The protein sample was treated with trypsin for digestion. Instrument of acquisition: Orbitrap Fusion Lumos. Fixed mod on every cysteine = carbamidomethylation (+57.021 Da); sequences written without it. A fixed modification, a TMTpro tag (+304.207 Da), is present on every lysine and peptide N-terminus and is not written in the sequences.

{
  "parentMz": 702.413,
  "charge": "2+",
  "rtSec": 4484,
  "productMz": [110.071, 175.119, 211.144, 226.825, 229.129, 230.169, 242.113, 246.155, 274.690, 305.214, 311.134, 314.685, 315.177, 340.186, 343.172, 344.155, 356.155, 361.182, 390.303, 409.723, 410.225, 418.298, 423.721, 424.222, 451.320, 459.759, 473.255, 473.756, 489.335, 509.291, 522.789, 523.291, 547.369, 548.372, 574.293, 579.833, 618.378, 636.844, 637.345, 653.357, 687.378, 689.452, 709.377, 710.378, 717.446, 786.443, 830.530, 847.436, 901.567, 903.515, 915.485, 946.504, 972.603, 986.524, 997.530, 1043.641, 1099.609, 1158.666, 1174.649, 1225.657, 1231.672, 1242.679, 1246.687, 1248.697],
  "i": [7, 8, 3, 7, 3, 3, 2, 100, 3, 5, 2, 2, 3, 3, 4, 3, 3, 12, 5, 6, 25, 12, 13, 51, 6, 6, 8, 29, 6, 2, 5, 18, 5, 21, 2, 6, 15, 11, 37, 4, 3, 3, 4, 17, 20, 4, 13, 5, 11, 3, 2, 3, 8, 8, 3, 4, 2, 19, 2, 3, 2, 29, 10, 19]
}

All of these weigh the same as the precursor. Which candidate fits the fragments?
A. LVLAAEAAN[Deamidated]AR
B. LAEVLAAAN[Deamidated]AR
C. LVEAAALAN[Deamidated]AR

Answer: B

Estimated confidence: 0.99
Fragment ions:
y2 246.155
b4 717.446
b9 1158.666
b3 618.378
b5 830.530
b1 418.298
y3 361.182
b6 901.567
b7 972.603
y10 986.524
y1 175.119
b2 489.335
intact tag 305.214
a1 390.303
y3-H2O 343.172
b8 1043.641
y8 786.443
y3-NH3 344.155
y2-NH3 229.129
y7 687.378
a4 689.452
y6 574.293
y9 915.485